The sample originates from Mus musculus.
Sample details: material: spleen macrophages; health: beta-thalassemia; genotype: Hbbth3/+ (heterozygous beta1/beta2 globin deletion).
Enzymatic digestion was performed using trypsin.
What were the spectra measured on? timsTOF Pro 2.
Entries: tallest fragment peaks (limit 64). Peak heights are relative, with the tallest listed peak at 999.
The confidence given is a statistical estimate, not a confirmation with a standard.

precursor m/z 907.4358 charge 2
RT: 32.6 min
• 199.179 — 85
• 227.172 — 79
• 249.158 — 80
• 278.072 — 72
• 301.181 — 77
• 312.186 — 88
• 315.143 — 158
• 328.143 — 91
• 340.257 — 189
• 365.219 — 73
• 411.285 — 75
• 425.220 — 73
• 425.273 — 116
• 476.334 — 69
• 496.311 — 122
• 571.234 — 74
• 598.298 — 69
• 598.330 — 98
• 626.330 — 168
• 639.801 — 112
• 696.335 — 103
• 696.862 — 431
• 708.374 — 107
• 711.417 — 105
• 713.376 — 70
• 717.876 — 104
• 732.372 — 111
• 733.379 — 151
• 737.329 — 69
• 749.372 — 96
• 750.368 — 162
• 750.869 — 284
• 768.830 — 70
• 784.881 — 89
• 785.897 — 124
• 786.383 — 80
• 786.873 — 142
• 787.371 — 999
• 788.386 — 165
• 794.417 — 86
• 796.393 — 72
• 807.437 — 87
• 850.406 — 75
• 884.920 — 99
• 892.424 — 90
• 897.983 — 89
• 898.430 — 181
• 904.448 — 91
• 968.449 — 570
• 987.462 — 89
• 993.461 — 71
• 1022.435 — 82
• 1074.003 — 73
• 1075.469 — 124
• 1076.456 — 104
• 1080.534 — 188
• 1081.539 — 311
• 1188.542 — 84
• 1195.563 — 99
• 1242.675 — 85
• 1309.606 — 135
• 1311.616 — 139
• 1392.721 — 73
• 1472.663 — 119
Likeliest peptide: GWAPTLIGYSM(diox)QGLC(cam)K - 0.25
Peak labels:
• 199.179 — 85 unknown
• 227.172 — 79 unknown
• 249.158 — 80 unknown
• 278.072 — 72 unknown
• 301.181 — 77 unknown
• 312.186 — 88 unknown
• 315.143 — 158 b3
• 328.143 — 91 unknown
• 340.257 — 189 unknown
• 365.219 — 73 unknown
• 411.285 — 75 unknown
• 425.220 — 73 unknown
• 425.273 — 116 unknown
• 476.334 — 69 unknown
• 496.311 — 122 unknown
• 571.234 — 74 unknown
• 598.298 — 69 unknown
• 598.330 — 98 unknown
• 626.330 — 168 b6
• 639.801 — 112 unknown
• 696.335 — 103 unknown
• 696.862 — 431 unknown
• 708.374 — 107 unknown
• 711.417 — 105 unknown
• 713.376 — 70 unknown
• 717.876 — 104 unknown
• 732.372 — 111 unknown
• 733.379 — 151 unknown
• 737.329 — 69 unknown
• 749.372 — 96 unknown
• 750.368 — 162 y13^2
• 750.869 — 284 y13^2 13C
• 768.830 — 70 unknown
• 784.881 — 89 unknown
• 785.897 — 124 y14^2
• 786.383 — 80 unknown
• 786.873 — 142 unknown
• 787.371 — 999 unknown
• 788.386 — 165 unknown
• 794.417 — 86 unknown
• 796.393 — 72 unknown
• 807.437 — 87 unknown
• 850.406 — 75 unknown
• 884.920 — 99 unknown
• 892.424 — 90 unknown
• 897.983 — 89 unknown
• 898.430 — 181 p-H2O^2
• 904.448 — 91 unknown
• 968.449 — 570 unknown
• 987.462 — 89 unknown
• 993.461 — 71 unknown
• 1022.435 — 82 unknown
• 1074.003 — 73 unknown
• 1075.469 — 124 y9
• 1076.456 — 104 unknown
• 1080.534 — 188 unknown
• 1081.539 — 311 unknown
• 1188.542 — 84 y10
• 1195.563 — 99 unknown
• 1242.675 — 85 unknown
• 1309.606 — 135 unknown
• 1311.616 — 139 unknown
• 1392.721 — 73 unknown
• 1472.663 — 119 unknown